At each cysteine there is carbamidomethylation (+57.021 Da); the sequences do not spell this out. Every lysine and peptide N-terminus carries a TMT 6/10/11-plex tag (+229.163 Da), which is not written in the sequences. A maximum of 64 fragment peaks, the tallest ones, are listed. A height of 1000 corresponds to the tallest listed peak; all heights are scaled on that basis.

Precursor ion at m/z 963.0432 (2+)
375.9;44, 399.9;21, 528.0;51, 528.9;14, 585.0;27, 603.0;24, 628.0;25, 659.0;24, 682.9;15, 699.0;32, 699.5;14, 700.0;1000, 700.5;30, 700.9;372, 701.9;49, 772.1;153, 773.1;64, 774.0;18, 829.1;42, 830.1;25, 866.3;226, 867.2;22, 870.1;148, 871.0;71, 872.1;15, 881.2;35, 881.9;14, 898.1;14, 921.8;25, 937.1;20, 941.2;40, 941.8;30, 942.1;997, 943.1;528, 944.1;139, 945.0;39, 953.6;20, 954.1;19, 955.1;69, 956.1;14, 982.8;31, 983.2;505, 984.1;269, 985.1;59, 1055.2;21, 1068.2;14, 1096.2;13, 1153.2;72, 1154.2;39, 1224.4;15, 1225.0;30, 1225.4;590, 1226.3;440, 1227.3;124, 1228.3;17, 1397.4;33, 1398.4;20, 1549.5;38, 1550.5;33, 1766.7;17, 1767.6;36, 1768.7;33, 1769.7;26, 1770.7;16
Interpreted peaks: 700.0 b5, 942.1 y7, 1225.4 y10, 943.1 y7 iso1, 983.2 b8, 1226.3 y10 iso1, 984.1 b8 iso1, 772.1 y5, 870.1 b7, 1153.2 b10, 871.0 b7 iso1, 955.1 a8, 773.1 y5 iso1, 375.9 y1, 829.1 y6, 1154.2 b10 iso1, 1549.5 b14, 1550.5 b14 iso1, 1397.4 y12, 699.0 y12(2+), 585.0 b4, 830.1 y6 iso1, 659.0 y4, 399.9 b2, 1055.2 y8, 953.6 precursor-H2O(2+), 1398.4 y12 iso1, 1096.2 b9
Best hit: GLQGDP[Oxidation]GIP[Oxidation]GP[Oxidation]P[Oxidation]GIK - likely, 75%

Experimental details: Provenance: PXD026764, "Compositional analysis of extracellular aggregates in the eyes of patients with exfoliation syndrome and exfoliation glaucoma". The sample material stems from Homo sapiens. Sample conditions: material: lens capsule; fraction: 23% acetonitrile elution step. enzyme=trypsin. The fragmentation method was CID, and the measurements were made on Orbitrap Fusion. MS2 resolution: low (0.5 m/z tolerance).